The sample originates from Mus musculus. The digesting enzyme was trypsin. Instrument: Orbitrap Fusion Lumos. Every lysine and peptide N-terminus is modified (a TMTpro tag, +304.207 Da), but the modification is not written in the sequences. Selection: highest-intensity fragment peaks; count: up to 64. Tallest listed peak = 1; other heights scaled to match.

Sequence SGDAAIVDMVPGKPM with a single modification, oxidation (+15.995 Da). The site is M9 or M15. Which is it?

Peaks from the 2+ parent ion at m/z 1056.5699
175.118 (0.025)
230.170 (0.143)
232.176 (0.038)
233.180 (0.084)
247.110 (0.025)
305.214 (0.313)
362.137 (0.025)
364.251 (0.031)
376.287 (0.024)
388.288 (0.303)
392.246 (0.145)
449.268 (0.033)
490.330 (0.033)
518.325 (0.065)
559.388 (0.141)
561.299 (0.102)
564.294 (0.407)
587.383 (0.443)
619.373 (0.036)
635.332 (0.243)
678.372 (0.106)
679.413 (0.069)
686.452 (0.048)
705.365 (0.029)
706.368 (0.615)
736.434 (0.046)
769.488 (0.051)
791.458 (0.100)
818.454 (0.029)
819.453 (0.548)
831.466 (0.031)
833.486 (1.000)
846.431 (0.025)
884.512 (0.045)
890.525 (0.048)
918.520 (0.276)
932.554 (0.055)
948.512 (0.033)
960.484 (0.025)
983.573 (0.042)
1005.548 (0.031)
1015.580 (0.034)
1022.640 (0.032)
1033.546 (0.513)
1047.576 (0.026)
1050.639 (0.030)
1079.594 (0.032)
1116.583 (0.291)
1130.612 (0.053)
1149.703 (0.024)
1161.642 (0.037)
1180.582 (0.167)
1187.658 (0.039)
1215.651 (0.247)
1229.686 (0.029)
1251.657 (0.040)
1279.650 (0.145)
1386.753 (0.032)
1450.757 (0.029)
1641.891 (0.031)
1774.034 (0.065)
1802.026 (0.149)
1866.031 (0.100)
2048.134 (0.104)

The modification is located at M9, i.e. SGDAAIVDM(ox)VPGKPM. The evidence from y5 at 833.486, b9 at 1180.582 and b10 at 1279.650 fits M9 and not M15.

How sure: confident
Peak labels: 247.11 is y2 +PM; 679.41 is y3 +K; 736.43 is y4 +G; 833.49 is y5 +P; 932.55 is y6 +V; 1079.59 is y7 +M(ox); 392.25 is b1 +S; 449.27 is b2 +G; 564.29 is b3 +D; 635.33 is b4 +A; 706.37 is b5 +A; 819.45 is b6 +I; 918.52 is b7 +V; 1033.55 is b8 +D; 1180.58 is b9 +M(ox); 1279.65 is b10 +V; 1866.03 is b13 +PGK; 1130.61 is y8-CH4SO; 1229.69 is y9-CH4SO; 1116.58 is b9-CH4SO; 1215.65 is b10-CH4SO; 1802.03 is b13-CH4SO; 364.25 is a1; 678.37 is a5; 791.46 is a6; 890.53 is a7; 1005.55 is a8; 1251.66 is a10; 362.14 is int(VDM(ox)); 490.33 is int(GK); 587.38 is int(PGK); 686.45 is int(VPGK); 305.21 is cleaved tag